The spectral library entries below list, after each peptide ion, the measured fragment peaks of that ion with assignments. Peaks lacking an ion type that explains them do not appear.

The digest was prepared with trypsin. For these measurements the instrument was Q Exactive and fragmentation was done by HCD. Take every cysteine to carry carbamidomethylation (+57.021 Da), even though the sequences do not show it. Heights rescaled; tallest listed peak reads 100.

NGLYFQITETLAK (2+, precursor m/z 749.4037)
pic 120.081 intensité 18 (imm(F))
pic 129.102 intensité 12 (y1-H2O)
pic 130.086 intensité 5 (y1-NH3)
pic 136.076 intensité 50 (imm(Y))
pic 144.077 intensité 18 (a2)
pic 147.113 intensité 10 (y1)
pic 172.072 intensité 75 (b2)
pic 187.144 intensité 17 (internal-IT-CO)
pic 215.139 intensité 8 (internal-IT)
pic 218.150 intensité 15 (y2)
pic 249.160 intensité 6 (internal-LY-CO)
pic 257.161 intensité 14 (a3)
pic 267.145 intensité 10 (b3-H2O)
pic 268.129 intensité 19 (b3-NH3)
pic 276.134 intensité 12 (internal-FQ)
pic 277.155 intensité 5 (internal-LY)
pic 283.144 intensité 10 (internal-YF-CO)
pic 285.156 intensité 100 (b3)
pic 311.139 intensité 5 (internal-YF)
pic 314.134 intensité 4 (internal-TET-H2O)
pic 331.234 intensité 6 (y3)
pic 332.145 intensité 5 (internal-TET)
pic 432.281 intensité 15 (y4)
pic 439.197 intensité 9 (internal-YFQ)
pic 445.229 intensité 5 (internal-ITET)
pic 448.219 intensité 4 (b4)
pic 561.325 intensité 6 (y5)
pic 662.372 intensité 22 (y6)
pic 775.455 intensité 19 (y7)
pic 886.487 intensité 11 (y8-NH3)
pic 903.514 intensité 16 (y8)
pic 1050.584 intensité 33 (y9)
pic 1213.646 intensité 28 (y10)
Confidence in the match: 99%